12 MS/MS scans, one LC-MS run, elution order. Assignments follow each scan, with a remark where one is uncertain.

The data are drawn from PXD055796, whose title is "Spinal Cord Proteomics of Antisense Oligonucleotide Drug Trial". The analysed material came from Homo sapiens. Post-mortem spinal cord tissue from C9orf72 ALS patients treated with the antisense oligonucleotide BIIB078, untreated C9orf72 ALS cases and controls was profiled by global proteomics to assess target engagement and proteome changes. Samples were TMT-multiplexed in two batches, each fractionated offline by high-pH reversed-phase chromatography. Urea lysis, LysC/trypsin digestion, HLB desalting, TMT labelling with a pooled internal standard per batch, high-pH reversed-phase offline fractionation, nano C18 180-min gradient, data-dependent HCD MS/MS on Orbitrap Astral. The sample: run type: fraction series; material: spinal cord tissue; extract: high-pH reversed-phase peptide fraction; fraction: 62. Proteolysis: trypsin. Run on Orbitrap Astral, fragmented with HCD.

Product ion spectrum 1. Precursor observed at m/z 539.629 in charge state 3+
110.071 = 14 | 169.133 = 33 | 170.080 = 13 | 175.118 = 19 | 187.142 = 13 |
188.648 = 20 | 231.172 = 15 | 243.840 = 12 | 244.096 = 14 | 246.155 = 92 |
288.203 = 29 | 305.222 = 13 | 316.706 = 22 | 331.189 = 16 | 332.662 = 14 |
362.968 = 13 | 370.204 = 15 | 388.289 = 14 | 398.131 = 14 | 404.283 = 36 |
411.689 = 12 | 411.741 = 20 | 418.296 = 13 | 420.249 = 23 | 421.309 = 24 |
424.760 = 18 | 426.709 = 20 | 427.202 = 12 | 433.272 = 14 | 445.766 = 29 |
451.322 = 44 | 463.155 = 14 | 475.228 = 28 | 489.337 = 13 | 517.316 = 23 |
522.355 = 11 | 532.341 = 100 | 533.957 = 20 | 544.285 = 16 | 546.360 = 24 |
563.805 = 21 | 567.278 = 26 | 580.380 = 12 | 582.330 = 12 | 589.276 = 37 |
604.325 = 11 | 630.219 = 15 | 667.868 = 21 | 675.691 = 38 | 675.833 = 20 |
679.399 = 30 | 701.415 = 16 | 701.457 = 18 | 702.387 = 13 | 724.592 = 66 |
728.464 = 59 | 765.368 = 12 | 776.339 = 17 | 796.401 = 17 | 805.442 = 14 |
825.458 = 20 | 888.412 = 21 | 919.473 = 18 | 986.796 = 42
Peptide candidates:
  (+304.21)-VQPVIGENGGDAR as its M+1 isotope, probability 0.99
Monoisotopic mass: 1614.8650 Da; Cleavages seen: 7 of 12
Ions assigned: 175.118 = y1+, 246.155 = y2+, 404.283 = b1+, 475.228 = y5+, 532.341 = b2+, 589.276 = y6+, 728.464 = b4+, 888.412 = y9+

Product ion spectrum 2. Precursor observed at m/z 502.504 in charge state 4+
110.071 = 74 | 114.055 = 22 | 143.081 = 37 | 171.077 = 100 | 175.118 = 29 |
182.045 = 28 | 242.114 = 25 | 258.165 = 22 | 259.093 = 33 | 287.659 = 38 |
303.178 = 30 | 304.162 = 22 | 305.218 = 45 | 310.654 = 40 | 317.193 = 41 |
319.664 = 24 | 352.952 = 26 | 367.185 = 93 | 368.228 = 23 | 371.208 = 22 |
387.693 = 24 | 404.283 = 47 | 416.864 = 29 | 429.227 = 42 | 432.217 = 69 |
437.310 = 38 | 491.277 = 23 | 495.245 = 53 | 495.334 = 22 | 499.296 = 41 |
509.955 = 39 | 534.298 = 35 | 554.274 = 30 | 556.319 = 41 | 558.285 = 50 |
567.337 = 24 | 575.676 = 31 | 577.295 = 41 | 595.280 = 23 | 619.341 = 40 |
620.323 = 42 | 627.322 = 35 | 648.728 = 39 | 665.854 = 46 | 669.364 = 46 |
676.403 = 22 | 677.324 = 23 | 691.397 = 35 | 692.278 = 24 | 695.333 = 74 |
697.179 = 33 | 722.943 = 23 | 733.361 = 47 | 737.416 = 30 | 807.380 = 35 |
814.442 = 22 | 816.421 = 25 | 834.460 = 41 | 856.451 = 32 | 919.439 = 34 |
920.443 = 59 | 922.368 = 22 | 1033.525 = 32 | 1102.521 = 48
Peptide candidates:
  (+304.21)-GEM(+15.99)GPAGIP(+15.99)GAP(+15.99)GLM(+15.99)GAR, probability 0.40
  other, probability 0.60
Ions assigned: 175.118 = y1+, 303.178 = y3+, 367.185 = y7++, 491.277 = b2+, 499.296 = y5-CH4SO+, 556.319 = y6-CH4SO+, 620.323 = y6+, 669.364 = y7-CH4SO+, 677.324 = b4-H2O+, 695.333 = b4+, 733.361 = y7+, 856.451 = b7-CH4SO+, 920.443 = b7+, 1033.525 = b8+

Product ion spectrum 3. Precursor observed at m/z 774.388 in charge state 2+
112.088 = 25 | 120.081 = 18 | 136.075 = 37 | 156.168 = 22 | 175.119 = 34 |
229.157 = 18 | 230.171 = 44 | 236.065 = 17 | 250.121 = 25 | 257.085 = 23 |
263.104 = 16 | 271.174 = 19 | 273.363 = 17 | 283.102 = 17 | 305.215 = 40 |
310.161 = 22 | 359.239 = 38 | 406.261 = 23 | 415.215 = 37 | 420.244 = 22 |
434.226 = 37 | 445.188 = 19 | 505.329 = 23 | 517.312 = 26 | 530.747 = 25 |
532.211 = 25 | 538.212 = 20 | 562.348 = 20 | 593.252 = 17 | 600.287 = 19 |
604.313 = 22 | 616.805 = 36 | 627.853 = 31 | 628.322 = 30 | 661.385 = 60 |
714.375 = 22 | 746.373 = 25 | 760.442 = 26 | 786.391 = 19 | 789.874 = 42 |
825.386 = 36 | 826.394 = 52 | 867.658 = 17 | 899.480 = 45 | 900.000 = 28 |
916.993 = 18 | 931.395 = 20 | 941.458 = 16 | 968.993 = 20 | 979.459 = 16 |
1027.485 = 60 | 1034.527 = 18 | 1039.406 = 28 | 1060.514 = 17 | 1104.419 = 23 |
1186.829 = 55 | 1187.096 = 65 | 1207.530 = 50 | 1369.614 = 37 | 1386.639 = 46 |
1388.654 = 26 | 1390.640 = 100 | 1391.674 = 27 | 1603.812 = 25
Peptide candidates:
  (+304.21)-TDMSSYAEALR, probability 0.80
  other, probability 0.20
Ions assigned: 112.088 = imm R-NH3, 136.075 = imm Y, 175.119 = y1+, 271.174 = y2-NH3+, 305.215 = cleaved tag, 359.239 = y3+, 406.261 = b1+, 826.394 = b5+, 1027.485 = y9+

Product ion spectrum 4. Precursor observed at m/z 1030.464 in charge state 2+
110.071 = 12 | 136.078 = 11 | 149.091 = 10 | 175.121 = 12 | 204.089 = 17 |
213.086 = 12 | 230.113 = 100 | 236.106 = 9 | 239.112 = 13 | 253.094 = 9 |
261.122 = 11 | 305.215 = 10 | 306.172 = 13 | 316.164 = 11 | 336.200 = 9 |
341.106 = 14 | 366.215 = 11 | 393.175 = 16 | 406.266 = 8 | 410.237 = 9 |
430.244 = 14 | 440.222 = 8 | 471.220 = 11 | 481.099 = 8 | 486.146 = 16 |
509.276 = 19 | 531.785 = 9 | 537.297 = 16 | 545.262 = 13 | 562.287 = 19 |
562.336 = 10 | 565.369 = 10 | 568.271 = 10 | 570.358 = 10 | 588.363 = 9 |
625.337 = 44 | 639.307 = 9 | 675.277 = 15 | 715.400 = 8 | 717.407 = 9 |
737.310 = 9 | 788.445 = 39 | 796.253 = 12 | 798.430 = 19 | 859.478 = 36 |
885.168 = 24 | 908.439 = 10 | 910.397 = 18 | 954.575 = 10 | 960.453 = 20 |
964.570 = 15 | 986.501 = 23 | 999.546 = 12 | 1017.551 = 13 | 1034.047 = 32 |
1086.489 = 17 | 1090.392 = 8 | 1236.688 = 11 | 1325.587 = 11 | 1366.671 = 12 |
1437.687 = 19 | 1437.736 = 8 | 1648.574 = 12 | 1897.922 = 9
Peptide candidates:
  (+304.21)-PSVEAAGTGC(+57.02)C(+57.02)LC(+57.02)YPN, probability 0.90
Monoisotopic mass: 2058.9134 Da; Cleavages seen: 7 of 15
Ions assigned: 136.078 = imm Y, 213.086 = y2-NH3+, 230.113 = y2+, 305.215 = cleaved tag, 393.175 = y3+, 570.358 = b3-H2O+, 588.363 = b3+, 717.407 = b4+, 788.445 = b5+, 859.478 = b6+, 999.546 = b8-H2O+, 1017.551 = b8+

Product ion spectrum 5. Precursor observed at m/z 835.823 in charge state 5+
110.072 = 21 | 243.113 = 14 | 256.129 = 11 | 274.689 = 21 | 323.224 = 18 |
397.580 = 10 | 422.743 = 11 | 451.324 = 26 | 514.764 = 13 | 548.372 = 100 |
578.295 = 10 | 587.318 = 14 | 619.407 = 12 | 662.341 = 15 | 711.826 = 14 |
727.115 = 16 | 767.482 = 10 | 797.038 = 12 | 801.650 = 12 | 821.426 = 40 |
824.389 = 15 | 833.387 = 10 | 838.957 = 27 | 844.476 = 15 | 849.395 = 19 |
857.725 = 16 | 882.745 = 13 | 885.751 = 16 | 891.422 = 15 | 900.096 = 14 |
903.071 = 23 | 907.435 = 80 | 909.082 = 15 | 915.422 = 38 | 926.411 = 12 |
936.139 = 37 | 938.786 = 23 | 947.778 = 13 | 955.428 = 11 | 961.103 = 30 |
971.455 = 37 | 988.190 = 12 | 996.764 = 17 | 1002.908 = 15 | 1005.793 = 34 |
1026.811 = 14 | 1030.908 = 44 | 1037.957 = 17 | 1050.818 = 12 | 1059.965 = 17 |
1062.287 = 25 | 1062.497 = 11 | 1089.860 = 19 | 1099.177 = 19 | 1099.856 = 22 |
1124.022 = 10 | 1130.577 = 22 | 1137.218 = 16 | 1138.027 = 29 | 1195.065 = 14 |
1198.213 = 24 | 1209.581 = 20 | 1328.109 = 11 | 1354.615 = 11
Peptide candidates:
  (+304.21)-VEDATEREEEGDEGGQTHLSPTAPAPSAQLFAPK(+304.21) as its M+2 isotope, probability 0.40
  other, probability 0.60
Ions assigned: 110.072 = imm H, 274.689 = y2++, 451.324 = y1+, 548.372 = y2+, 619.407 = y3+, 857.725 = b21+++, 891.422 = b22+++, 1059.965 = b17-H2O++, 1328.109 = b22-NH3++

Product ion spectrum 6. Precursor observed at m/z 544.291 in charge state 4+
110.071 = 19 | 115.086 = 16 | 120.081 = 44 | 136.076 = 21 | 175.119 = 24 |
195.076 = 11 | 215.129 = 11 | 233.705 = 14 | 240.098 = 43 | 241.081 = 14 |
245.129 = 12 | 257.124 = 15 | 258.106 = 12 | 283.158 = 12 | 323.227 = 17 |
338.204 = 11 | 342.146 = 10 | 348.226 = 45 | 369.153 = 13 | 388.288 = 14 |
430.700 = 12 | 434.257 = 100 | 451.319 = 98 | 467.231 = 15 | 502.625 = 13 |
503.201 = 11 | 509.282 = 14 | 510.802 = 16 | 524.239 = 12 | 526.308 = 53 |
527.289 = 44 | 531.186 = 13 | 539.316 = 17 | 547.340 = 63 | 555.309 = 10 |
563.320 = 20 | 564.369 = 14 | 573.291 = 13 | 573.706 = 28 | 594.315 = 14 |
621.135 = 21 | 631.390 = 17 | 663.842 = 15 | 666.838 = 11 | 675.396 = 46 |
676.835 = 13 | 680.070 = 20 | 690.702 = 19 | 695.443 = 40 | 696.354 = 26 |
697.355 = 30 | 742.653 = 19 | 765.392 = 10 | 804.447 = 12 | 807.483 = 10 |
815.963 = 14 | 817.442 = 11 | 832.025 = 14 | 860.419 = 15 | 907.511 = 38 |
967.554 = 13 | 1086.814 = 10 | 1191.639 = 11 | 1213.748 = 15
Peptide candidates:
  (+304.21)-ELQEQ(+0.98)MSRGDPFK(+304.21), probability 0.85
  other, probability 0.15
Monoisotopic mass: 2173.1334 Da; Cleavages seen: 6 of 12
Ions assigned: 120.081 = imm F, 348.226 = y3++, 434.257 = b1+, 451.319 = y1+, 547.340 = b2+, 675.396 = b3+, 695.443 = y3+, 804.447 = b4+

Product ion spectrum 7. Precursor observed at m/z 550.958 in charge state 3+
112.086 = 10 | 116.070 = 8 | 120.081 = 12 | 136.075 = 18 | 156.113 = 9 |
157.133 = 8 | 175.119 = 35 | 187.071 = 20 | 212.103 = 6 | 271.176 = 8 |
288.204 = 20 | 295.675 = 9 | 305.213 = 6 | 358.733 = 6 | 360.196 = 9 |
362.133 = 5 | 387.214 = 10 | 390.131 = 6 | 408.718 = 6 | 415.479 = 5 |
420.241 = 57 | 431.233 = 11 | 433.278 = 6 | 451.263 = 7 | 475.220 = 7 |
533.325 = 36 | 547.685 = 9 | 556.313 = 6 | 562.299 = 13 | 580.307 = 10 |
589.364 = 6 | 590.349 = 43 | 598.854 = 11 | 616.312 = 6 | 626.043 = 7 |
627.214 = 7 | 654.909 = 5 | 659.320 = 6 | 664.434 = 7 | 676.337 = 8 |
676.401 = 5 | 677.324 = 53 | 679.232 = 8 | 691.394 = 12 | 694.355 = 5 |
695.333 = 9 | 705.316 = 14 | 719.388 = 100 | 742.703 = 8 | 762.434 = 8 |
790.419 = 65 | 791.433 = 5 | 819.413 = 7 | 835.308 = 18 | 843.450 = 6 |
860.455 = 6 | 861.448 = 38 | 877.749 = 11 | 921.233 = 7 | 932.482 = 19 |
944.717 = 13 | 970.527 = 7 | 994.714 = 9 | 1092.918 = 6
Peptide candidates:
  (+304.21)-DLGEAALN(-17.03)EYLR, probability 0.70
  other, probability 0.30
Ions assigned: 112.086 = imm R-NH3, 136.075 = imm Y, 175.119 = y1+, 187.071 = internal GE, 271.176 = y2-NH3+, 288.204 = y2+, 305.213 = cleaved tag, 390.131 = internal N(-17.03)EY, 420.241 = b1+, 431.233 = y7++, 451.263 = y3+, 533.325 = b2+, 562.299 = y4-H2O+, 580.307 = y4+, 590.349 = b3+, 616.312 = y11++, 659.320 = y5-H2O+, 677.324 = y5+, 691.394 = a4+, 719.388 = b4+, 762.434 = a5+, 790.419 = b5+, 843.450 = b6-H2O+, 861.448 = b6+, 932.482 = y8+

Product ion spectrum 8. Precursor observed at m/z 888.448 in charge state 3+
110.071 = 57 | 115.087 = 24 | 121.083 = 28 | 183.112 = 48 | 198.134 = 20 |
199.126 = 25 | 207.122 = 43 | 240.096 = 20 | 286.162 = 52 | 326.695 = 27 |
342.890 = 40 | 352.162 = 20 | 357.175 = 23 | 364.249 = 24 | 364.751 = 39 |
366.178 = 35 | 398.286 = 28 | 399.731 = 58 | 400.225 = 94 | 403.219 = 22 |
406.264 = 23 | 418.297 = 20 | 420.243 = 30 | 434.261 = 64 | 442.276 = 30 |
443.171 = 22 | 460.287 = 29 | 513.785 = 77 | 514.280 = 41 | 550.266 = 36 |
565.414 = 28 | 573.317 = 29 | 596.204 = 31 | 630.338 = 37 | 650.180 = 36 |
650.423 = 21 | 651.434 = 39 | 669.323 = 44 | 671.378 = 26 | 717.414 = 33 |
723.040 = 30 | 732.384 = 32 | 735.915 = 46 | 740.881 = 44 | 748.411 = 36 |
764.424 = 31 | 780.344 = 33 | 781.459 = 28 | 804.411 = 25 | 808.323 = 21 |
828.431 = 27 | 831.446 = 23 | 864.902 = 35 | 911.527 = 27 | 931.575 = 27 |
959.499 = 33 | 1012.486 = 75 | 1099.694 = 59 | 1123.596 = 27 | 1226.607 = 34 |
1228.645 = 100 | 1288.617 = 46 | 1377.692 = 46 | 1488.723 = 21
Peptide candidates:
  (+304.21)-HEVQLDMEPQGC(+57.02)LVAEVTFR as its M+1 isotope, probability 0.25
  other, probability 0.75
Ions assigned: 110.071 = imm H, 286.162 = b2++, 326.695 = b3-H2O++, 399.731 = b4++, 442.276 = b1+, 513.785 = b6++, 804.411 = y7-NH3+, 864.902 = b12++, 911.527 = b5+, 1488.723 = y13-NH3+

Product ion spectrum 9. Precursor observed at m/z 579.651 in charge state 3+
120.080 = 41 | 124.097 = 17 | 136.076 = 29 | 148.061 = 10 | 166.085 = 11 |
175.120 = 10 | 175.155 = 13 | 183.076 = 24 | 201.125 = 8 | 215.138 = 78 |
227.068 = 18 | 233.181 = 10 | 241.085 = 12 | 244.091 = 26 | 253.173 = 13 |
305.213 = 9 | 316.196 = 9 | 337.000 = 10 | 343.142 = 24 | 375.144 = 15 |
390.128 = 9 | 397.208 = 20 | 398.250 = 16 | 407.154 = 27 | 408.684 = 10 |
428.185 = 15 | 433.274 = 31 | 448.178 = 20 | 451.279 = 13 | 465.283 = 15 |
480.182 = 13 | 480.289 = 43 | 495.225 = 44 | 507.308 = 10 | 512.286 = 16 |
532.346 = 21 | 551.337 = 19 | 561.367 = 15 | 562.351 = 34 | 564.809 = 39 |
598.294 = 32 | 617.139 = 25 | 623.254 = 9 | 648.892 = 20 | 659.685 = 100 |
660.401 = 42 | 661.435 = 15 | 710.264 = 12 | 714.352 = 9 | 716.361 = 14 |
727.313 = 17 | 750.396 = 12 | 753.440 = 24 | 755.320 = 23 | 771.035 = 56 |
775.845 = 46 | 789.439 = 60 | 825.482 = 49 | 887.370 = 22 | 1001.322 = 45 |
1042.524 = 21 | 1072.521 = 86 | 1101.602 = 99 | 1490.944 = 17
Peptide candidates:
  (+304.21)-QVQEYQDLLTPV, probability 0.65
  other, probability 0.35
Ions assigned: 136.076 = imm Y, 215.138 = y2+, 305.213 = cleaved tag, 433.274 = b1+, 532.346 = b2+, 660.401 = b3+, 789.439 = b4+

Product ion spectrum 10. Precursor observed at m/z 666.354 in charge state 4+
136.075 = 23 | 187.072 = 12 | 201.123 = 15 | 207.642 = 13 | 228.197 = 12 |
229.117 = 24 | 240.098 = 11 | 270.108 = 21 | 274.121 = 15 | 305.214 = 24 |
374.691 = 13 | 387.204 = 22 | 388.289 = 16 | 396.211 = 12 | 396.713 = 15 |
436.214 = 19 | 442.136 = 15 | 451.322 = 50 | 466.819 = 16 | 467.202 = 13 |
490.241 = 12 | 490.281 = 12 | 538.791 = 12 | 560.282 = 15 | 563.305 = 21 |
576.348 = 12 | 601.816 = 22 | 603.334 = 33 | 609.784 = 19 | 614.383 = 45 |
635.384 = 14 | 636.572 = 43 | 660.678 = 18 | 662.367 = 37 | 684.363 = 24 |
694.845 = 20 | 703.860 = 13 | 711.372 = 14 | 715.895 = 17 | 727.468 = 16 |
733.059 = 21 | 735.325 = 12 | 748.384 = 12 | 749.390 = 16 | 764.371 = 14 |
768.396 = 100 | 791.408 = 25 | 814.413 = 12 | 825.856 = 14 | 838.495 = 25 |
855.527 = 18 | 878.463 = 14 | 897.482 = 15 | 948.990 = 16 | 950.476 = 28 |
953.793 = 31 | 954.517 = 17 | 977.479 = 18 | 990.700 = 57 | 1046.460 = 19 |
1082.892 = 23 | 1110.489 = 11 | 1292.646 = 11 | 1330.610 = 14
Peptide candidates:
  (+304.21)-EEVEGESLDLC(+57.02)LQQLYK(+304.21) as its M+1 isotope, probability 0.99
Monoisotopic mass: 2660.3864 Da; Cleavages seen: 8 of 16
Ions assigned: 136.075 = imm Y, 305.214 = cleaved tag, 387.204 = internal LC(+57.02)L, 451.322 = y1+, 563.305 = b2+, 614.383 = y2+, 662.367 = b3+, 727.468 = y3+, 791.408 = b4+, 838.495 = y4-NH3+, 855.527 = y4+, 977.479 = b6+

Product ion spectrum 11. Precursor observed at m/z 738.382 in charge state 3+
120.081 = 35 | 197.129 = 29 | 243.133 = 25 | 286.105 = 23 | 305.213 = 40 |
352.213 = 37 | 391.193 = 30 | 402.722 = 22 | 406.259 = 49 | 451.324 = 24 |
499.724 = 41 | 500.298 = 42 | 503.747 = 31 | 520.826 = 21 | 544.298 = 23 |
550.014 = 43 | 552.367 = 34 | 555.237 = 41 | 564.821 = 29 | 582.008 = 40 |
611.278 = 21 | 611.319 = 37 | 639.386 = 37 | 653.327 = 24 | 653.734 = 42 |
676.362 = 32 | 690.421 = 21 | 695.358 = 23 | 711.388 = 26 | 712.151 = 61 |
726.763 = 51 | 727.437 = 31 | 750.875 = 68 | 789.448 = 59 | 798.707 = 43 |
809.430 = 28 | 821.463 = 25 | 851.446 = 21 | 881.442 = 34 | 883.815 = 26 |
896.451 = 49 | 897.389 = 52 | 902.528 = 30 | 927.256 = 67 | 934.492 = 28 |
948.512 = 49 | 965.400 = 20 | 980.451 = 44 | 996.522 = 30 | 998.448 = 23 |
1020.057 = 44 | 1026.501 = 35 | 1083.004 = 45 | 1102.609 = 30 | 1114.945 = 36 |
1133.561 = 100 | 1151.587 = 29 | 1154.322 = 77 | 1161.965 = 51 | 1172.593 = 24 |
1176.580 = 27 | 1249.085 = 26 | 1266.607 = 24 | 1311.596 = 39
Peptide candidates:
  (+304.21)-TC(+57.02)ESDTLEALLLTASER, probability 0.90
Monoisotopic mass: 2212.1218 Da; Cleavages seen: 8 of 16
Ions assigned: 305.213 = cleaved tag, 391.193 = y3+, 406.259 = b1+, 676.362 = y6+, 789.448 = y7+, 897.389 = b5+, 902.528 = y8+, 998.448 = b6+, 1102.609 = y10+, 1311.596 = b9+

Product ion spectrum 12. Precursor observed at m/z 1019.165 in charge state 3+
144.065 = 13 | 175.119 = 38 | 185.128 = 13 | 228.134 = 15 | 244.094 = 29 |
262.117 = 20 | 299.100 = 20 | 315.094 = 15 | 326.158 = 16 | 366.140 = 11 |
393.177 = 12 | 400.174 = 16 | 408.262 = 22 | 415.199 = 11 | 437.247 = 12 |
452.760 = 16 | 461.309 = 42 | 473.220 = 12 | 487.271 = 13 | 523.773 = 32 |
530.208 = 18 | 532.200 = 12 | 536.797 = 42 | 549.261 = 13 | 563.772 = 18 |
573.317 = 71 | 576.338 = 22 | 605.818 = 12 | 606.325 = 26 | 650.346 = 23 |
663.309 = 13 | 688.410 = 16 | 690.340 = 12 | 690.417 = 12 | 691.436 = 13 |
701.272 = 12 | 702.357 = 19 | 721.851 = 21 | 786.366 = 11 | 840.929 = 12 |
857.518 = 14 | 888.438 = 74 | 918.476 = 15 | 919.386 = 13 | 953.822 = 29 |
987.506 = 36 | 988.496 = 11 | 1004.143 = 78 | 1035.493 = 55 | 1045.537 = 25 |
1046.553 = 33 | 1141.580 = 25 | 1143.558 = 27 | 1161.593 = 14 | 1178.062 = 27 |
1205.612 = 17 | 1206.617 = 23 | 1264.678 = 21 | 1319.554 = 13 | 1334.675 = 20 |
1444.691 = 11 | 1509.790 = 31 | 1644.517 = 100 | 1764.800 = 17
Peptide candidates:
  (+304.21)-GVDINNEDIADNFEAFVWEPAMVR, probability 0.90
Monoisotopic mass: 3054.4718 Da; Cleavages seen: 11 of 23
Ions assigned: 175.119 = y1+, 415.199 = internal VWE, 461.309 = b2+, 573.317 = y5+, 576.338 = b3+, 702.357 = y6+, 888.438 = y7+, 987.506 = y8+, 1046.553 = b7+, 1143.558 = b8-H2O+, 1161.593 = b8+, 1205.612 = y10+, 1206.617 = y10+ isotope, 1334.675 = y11+, 1764.800 = y15-NH3+